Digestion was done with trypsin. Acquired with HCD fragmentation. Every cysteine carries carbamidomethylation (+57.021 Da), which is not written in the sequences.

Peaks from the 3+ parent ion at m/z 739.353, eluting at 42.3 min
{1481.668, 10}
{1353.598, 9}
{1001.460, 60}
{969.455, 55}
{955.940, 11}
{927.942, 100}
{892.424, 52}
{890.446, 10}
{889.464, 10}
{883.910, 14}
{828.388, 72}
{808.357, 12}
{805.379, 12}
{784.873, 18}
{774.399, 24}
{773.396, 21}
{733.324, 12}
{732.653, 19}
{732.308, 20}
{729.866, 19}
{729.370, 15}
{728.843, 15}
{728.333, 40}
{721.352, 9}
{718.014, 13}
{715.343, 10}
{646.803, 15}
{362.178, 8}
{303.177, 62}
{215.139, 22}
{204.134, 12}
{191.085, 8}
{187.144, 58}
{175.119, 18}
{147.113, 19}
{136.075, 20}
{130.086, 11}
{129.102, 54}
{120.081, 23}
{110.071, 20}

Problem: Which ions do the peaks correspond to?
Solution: 175.119 [y1]; 303.177 [y2]; 808.357 [y6]; 646.803 [y11^2+]; 728.333 [y12^2+]; 784.873 [y13^2+]; 828.388 [y14^2+]; 892.424 [y15^2+]; 927.942 [y16^2+]; 1001.460 [y17^2+]; 215.139 [b2]; 362.178 [b3]; 883.910 [y15-NH3^2+]; 969.455 [y17-CH4SO^2+]; 187.144 [a2]; 718.014 [prec-CH4SO^3+]; 120.081 [F immonium]; 136.075 [Y immonium]

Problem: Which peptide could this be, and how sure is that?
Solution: TLM(ox)AQSIYGGRVDNEFDQR (confidence 99%)

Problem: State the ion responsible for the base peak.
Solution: The peak at m/z 927.942 belongs to y16^2+, i.e. the last 16 residues (AQSIYGGRVDNEFDQR), charge 2+.